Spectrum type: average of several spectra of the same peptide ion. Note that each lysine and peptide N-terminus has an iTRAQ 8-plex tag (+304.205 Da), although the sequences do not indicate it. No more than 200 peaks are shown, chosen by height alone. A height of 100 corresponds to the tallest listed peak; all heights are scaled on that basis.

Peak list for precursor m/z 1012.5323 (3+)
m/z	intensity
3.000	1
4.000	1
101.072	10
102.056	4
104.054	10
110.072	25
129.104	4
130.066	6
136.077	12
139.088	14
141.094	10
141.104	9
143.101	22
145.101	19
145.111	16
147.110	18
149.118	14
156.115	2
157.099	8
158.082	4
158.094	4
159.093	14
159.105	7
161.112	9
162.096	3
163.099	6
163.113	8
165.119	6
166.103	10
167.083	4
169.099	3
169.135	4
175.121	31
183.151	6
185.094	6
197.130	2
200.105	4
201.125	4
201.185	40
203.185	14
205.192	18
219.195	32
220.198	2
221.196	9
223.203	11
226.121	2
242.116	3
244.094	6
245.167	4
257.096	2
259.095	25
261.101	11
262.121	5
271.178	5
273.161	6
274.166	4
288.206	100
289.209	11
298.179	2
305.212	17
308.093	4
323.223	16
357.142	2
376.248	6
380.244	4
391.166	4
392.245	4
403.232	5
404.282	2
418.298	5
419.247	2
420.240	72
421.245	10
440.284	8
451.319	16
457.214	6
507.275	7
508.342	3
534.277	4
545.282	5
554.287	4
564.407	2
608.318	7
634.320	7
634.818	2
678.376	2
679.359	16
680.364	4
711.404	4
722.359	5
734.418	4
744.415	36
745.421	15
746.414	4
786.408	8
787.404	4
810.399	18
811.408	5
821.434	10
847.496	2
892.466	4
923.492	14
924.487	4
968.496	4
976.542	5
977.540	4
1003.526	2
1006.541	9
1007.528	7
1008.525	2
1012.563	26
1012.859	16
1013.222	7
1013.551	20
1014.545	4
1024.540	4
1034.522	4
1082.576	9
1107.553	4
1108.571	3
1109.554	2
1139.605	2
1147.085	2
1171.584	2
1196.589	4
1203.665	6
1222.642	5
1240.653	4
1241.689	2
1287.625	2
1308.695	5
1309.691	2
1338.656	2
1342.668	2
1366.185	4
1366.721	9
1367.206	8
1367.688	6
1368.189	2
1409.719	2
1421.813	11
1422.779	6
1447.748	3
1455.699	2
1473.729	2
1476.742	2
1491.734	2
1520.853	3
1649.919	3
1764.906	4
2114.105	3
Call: N[Deamidated]STAMLTTFNEVNMKPIMDLR
Chance of being right: 99%
Other possibilities: none close
Modified residues: deamidation on N1
Molecular formula: C117[13C]14H219N33[15N]2O40S3
Monoisotopic mass: 3034.5751 Da
Explained intensity: 37%
Bonds covered: 15 of 20
From protein: Dihydrolipoyllysine-residue succinyltransferase component of 2-oxoglutarate dehydrogenase complex (sucB, P0AFG6)
Order taken from the database: T8-N10, N13-K15, P16-I17
Matched peaks:
| m/z | ion |
|---|---|
| 175.121 | y(1) |
| 288.206 | y(2) |
| 403.232 | y(3) |
| 534.277 | y(4) |
| 744.415 | y(6) |
| 1421.813 | y(9) |
| 711.404 | y(9)(2+) |
| 1520.853 | y(10) |
| 1649.919 | y(11) |
| 1006.541 | y(14)(2+) |
| 1308.695 | y(20)(2+) |
| 420.240 | b(1) |
| 507.275 | b(2) |
| 608.318 | b(3) |
| 679.359 | b(4) |
| 810.399 | b(5) |
| 923.492 | b(6) |
| 1024.540 | b(7) |
| 158.094 | y(1)-NH3 |
| 271.178 | y(2)-NH3 |
| 1007.528 | b(7)-NH3 |
| 1107.553 | b(8)-H2O |
| 1108.571 | b(8)-NH3 |
| 1366.185 | b(19)-NH3(2+) |
| 392.245 | a(1) |
| 391.166 | internal FNE |
| 457.214 | internal NEVN |
| 102.056 | immonium E |
| 104.054 | immonium M |
| 305.212 | whole tag |
| 289.209 | y(2) iso1 |
| 421.245 | b(1) iso1 |
| 680.364 | b(4) iso1 |
| 745.421 | y(6) iso1 |
| 746.414 | y(6) iso2 |
| 811.408 | b(5) iso1 |
| 924.487 | b(6) iso1 |
| 1008.525 | b(7)-NH3 iso1 |

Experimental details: The sample was prepared from Escherichia coli. The spectra were recorded with HCD fragmentation.